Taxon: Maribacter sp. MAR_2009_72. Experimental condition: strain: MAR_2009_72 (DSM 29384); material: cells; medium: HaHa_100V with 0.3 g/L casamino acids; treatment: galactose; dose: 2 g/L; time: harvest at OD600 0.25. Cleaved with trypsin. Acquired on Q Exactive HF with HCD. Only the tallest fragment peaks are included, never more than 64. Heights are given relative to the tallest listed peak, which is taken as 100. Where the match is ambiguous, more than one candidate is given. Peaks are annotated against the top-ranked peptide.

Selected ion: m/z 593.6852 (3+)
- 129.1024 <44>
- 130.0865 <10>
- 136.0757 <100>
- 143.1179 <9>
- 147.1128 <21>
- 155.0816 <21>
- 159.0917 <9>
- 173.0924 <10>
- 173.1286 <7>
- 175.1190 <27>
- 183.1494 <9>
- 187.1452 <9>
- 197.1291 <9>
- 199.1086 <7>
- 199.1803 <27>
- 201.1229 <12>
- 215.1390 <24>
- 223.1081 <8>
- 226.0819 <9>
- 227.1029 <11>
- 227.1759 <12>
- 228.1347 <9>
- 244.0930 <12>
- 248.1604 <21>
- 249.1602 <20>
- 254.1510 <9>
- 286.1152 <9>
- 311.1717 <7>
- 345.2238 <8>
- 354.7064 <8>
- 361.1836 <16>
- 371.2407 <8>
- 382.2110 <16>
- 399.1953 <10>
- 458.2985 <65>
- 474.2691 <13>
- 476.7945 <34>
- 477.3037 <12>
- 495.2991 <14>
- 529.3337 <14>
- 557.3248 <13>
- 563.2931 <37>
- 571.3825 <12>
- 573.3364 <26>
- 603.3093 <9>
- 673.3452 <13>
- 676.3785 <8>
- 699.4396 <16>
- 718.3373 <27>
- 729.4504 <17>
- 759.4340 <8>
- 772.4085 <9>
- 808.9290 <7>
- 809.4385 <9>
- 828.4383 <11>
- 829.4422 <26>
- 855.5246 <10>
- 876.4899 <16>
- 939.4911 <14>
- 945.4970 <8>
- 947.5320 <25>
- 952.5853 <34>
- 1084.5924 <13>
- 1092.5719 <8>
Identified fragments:
y1 +K 147.1128
y2 +T 248.1604
y4 +PI 458.2985
y5 +I 571.3825
y6 +Q 699.4396
y8 +GV 855.5246
y9 +P 952.5853
y9++ 476.7945
b2 +IL 227.1759
y1-H2O 129.1024
y1-NH3 130.0865
a2 199.1803
internal PGV 254.1510
internal NGN 286.1152
internal PGVQ 382.2110
internal LNGN 399.1953
Top candidate: ILNGNITTPGVQIPITK 0.99
Elemental formula: C80H139N21O24 | Explained intensity: 33% | Bond coverage: 8 of 16 | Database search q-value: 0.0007 | Precursor neutral mass: 1778.034 Da
Likely co-fragmented peptide: YGTFNLHASLLPQYR/3 at m/z 593.98, with y1 175.1190, y4 563.2931, y5 676.3785, y7 876.4899, y8 947.5320, y9 1084.5924